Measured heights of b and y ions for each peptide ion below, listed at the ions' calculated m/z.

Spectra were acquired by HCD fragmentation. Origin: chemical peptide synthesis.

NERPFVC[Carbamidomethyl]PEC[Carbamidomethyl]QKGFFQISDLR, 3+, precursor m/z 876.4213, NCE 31
175.12 308 y_1
244.09 124 b_2
288.20 999 y_2
400.19 75 b_3
490.26 173 y_4
603.35 96 y_5
644.32 95 b_5
731.40 101 y_6
743.38 381 b_6
862.92 97 y_14^2
878.47 246 y_7
903.41 477 b_7
992.47 64 y_16^2
1025.54 191 y_8
1082.56 797 y_9
1129.51 247 b_9
1210.66 139 y_10
1417.60 99 b_11

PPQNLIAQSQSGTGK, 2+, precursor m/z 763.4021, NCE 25
147.11 180 y_1
195.11 69 b_2
204.13 313 y_2
305.18 145 y_3
323.17 149 b_3
362.20 270 y_4
437.21 118 b_4
449.24 318 y_5
550.30 313 b_5
577.29 90 y_6
602.32 43 y_12^2
663.38 472 b_6
664.33 413 y_7
666.35 165 y_13^2
714.88 999 y_14^2
734.42 129 b_7
792.38 185 y_8
862.48 209 b_8
863.42 591 y_9
949.51 90 b_9
976.51 314 y_10
1077.57 102 b_10
1089.59 114 y_11
1164.60 59 b_11
1203.63 141 y_12
1322.67 104 b_13
1331.69 58 y_13
1428.74 59 y_14

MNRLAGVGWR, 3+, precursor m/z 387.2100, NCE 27
175.12 110 y_1
181.10 8 y_2^2
201.60 27 b_3^2
209.61 32 y_3^2
246.09 8 b_2
258.14 13 b_4^2
259.15 21 y_4^2
287.66 3 y_5^2
293.66 7 b_5^2
322.17 9 b_6^2
361.20 66 y_2
402.19 115 b_3
418.22 750 y_3
457.77 94 y_8^2
514.79 999 y_9^2
517.29 83 y_4
574.31 353 y_5
586.31 60 b_5
643.33 358 b_6
645.35 117 y_6
742.40 14 b_7
758.43 23 y_7
799.42 2 b_8

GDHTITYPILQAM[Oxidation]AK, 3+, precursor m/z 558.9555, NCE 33
147.11 248 y_1
218.15 96 y_2
339.19 31 y_6^2
365.19 148 y_3
394.68 64 b_7^2
411.16 112 b_4
436.22 372 y_4
443.21 181 b_8^2
444.25 324 y_8^2
524.25 125 b_5
564.28 362 y_5
625.29 270 b_6
677.37 999 y_6
683.38 39 y_12^2
729.36 47 b_13^2
788.36 425 b_7
790.45 226 y_7
887.50 184 y_8
998.49 103 b_9

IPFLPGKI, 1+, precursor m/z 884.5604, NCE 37
211.14 704 b_2
260.20 332 y_2
317.22 272 y_3
358.21 999 b_3
414.27 791 y_4
471.30 183 b_4
527.36 148 y_5

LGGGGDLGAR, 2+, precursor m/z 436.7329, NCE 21
171.11 407 b_2
175.12 21 y_1
228.13 86 b_3
246.16 14 y_2
285.16 42 b_4
294.66 7 y_6^2
303.18 124 y_3
323.17 16 y_7^2
342.18 13 b_5
351.68 117 y_8^2
380.19 100 y_9^2
416.26 118 y_4
457.20 46 b_6
531.29 50 y_5
570.29 19 b_7
588.31 110 y_6
627.31 3 b_8
645.33 129 y_7
698.35 6 b_9
702.35 676 y_8
759.37 999 y_9